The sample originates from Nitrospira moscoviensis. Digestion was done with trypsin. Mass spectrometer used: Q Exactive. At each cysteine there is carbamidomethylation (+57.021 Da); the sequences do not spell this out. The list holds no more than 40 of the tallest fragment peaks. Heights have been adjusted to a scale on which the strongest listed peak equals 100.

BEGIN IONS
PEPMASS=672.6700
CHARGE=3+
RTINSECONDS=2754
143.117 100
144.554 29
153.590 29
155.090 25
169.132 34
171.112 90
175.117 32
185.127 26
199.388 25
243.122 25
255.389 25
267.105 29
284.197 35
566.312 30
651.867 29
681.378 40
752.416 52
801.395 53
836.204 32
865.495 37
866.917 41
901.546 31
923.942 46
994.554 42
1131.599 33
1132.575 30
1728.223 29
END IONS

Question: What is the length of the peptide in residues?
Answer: 19 amino acid residues.

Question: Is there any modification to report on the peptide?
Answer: No reportable modification.

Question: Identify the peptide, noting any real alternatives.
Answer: VALMSGNPDHELAAHGIQR, secure, 99%

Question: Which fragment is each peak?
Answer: 143.117 = a2; 171.112 = b2; 175.117 = y1; 185.127 = int AL; 284.197 = b3; 566.312 = y10++; 681.378 = y6; 752.416 = y7; 801.395 = y15++; 865.495 = y8; 866.917 = y16++; 994.554 = y9; 1131.599 = y10

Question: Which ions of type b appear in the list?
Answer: b2 and b3.

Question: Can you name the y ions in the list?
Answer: y1, y6, y7, y8, y9, y10, y15 and y16.

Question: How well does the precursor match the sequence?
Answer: Expected m/z 672.6742; deviation -6.2 ppm.

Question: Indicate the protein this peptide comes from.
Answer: Putative Response Regulator (NITMOv2_3668, A0A0K2GGH4), residues 103 to 121.